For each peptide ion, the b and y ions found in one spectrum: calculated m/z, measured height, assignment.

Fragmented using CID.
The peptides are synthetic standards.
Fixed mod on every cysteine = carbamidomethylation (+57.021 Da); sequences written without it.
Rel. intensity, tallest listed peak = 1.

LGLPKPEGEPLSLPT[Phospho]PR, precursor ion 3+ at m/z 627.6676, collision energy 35
	227.096	0.03 y3++
	272.172	0.07 y2
	275.623	0.03 y4++
	284.197	0.07 b3
	332.165	0.02 y5++
	368.224	0.03 b7++
	375.681	0.01 y6++
	381.250	0.03 b4
	396.734	0.03 b8++
	432.223	0.04 y7++
	453.186	0.04 y3
	461.256	0.04 b9++
	480.749	0.56 y8++
	509.345	0.12 b5
	545.271	0.02 y9++
	550.238	1.00 y4
	566.324	0.35 b11++
	573.781	0.02 y10++
	606.397	0.09 b6
	609.840	0.50 b12++
	638.303	0.08 y11++
	663.323	0.11 y5
	666.382	0.43 b13++
	735.440	0.05 b7
	750.355	0.36 y6
	792.461	0.02 b8
	799.403	0.23 y14++
	805.415	0.04 b15++
	863.439	0.02 y7
	884.456	0.04 y16++
	921.504	0.28 b9
	960.491	0.04 y8
	1089.534	0.01 y9
	1218.673	0.01 b12

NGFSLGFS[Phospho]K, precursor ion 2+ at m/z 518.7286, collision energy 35
	172.072	0.05 b2
	259.604	0.02 y4++
	314.111	0.06 y2
	316.146	0.01 y5++
	319.140	0.39 b3
	359.662	0.01 y6++
	406.172	0.12 b4
	433.196	0.07 y7++
	461.180	1.00 y3
	631.285	0.17 y5
	718.317	0.55 y6
	723.346	0.02 b7
	865.386	0.12 y7
	890.344	0.01 b8
	922.407	0.02 y8

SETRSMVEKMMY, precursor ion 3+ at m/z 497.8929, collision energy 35
	182.081	0.22 y1
	217.082	0.09 b2
	313.122	0.03 y2
	346.655	0.05 b6++
	351.153	0.02 y5++
	396.189	0.08 b7++
	400.688	0.07 y6++
	444.162	0.02 y3
	460.711	0.02 b8++
	466.208	0.02 y7++
	474.231	0.04 b4
	524.758	0.01 b9++
	561.263	0.01 b5
	572.257	0.06 y4
	587.774	0.03 y9++
	590.278	0.08 b10++
	638.298	1.00 y10++
	655.799	0.59 b11++
	692.303	0.09 b6
	701.300	0.24 y5
	702.820	0.09 y11++
	791.372	0.04 b7
	800.368	0.11 y6
	920.414	0.03 b8

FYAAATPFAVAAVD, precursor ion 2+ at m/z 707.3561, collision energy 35
	233.113	0.15 y2
	304.150	0.08 y3
	311.139	0.08 b2
	375.187	0.23 y4
	382.176	0.04 b3
	453.213	0.19 b4
	474.256	0.15 y5
	524.250	0.54 b5
	545.293	0.15 y6
	625.298	0.92 b6
	692.361	0.19 y7
	722.351	0.04 b7
	789.414	1.00 y8
	869.419	0.12 b8
	890.462	0.85 y9
	940.456	0.12 b9
	961.499	0.12 y10
	1032.536	0.08 y11
	1039.525	0.58 b10
	1110.562	0.19 b11
	1181.599	0.54 b12

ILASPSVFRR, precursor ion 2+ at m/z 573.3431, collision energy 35
	175.119	0.31 y1
	227.175	0.41 b2
	298.213	0.18 b3
	331.220	0.08 y2
	332.698	0.04 y5++
	381.224	0.60 y6++
	385.245	0.11 b4
	424.741	0.59 y7++
	460.259	1.00 y8++
	478.288	0.18 y3
	482.297	0.11 b5
	486.287	0.12 b9++
	516.801	0.74 y9++
	577.357	0.01 y4
	664.389	0.10 y5
	668.398	0.09 b7
	761.442	0.59 y6
	815.466	0.06 b8
	848.474	0.41 y7
	919.511	0.62 y8
	971.567	0.69 b9
	1032.595	0.04 y9

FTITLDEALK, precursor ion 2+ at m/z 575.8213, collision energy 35
	249.123	0.24 b2
	260.197	0.04 y2
	331.234	0.05 y3
	344.697	0.05 y6++
	362.207	0.04 b3
	451.763	0.21 y8++
	460.277	0.13 y4
	463.255	0.13 b4
	688.388	0.32 y6
	691.366	0.05 b6
	789.435	0.84 y7
	891.446	0.02 b8
	902.519	1.00 y8
	1003.567	0.06 y9
	1004.530	0.08 b9